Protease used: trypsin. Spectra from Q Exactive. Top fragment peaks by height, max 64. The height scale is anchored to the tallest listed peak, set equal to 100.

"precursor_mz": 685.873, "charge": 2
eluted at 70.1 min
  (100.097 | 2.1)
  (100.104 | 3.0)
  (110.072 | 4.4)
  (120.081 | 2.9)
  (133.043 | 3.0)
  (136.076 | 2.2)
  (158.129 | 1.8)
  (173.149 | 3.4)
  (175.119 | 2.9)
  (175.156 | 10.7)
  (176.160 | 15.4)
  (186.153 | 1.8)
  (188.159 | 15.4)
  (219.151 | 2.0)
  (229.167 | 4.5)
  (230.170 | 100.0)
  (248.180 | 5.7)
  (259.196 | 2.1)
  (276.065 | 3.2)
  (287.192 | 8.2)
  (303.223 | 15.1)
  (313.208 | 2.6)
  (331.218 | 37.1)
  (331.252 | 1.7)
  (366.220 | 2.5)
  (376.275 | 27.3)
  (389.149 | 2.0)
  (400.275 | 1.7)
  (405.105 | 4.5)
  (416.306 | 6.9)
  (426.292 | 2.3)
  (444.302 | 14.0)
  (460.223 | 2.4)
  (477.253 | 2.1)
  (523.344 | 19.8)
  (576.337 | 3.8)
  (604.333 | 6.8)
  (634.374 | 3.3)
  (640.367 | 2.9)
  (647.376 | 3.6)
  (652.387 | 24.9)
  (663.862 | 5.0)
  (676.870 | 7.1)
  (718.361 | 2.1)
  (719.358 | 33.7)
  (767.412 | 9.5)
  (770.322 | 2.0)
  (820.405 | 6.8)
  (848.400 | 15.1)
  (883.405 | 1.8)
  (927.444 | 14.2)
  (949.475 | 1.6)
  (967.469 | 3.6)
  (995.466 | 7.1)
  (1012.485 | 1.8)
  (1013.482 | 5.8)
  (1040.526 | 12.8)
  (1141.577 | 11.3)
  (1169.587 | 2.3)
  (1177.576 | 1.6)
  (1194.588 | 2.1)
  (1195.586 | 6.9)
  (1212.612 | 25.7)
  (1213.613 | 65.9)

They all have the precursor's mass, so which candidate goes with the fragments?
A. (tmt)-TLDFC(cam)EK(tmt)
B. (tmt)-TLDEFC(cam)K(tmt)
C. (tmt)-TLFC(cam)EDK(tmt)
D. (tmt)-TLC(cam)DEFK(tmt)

D, sequence (tmt)-TLC(cam)DEFK(tmt). Ion types: b and y; matched: 6 for A, 6 for B, 6 for C and 12 for D.

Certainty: near certain, 99%
What each peak is:
376.275 → y1
523.344 → y2
652.387 → y3
767.412 → y4
927.444 → y5
1040.526 → y6
331.218 → b1
444.302 → b2
604.333 → b3
719.358 → b4
848.400 → b5
995.466 → b6
634.374 → y3-H2O
426.292 → b2-H2O
303.223 → a1
416.306 → a2
576.337 → a3
820.405 → a5
967.469 → a6
676.870 → precursor-H2O²⁺
276.065 → internal-C(cam)D
389.149 → internal-LC(cam)D
405.105 → internal-C(cam)DE
120.081 → Imm-F
133.043 → Imm-C(cam)
230.170 → intact tag